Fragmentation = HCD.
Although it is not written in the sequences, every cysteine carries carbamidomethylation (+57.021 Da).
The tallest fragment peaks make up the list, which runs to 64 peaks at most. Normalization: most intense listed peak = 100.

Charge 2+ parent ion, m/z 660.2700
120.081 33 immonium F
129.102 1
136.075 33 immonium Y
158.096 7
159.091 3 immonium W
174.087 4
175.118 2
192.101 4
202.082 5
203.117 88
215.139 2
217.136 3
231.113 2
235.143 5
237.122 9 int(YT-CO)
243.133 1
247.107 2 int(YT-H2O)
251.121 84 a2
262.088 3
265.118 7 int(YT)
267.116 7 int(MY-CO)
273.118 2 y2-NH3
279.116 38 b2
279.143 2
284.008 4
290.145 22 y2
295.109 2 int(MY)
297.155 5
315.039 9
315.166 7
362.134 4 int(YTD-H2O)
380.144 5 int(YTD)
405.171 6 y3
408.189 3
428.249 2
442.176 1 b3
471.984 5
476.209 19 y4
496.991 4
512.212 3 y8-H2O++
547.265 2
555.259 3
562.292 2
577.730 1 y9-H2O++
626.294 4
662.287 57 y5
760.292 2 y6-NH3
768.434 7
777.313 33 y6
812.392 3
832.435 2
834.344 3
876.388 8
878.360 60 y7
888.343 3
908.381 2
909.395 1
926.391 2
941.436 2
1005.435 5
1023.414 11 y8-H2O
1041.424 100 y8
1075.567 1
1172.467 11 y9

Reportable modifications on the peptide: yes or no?
None to report.

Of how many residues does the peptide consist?
A total of 10 residues.

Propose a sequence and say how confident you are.
1. FMYTDWADRD (99%)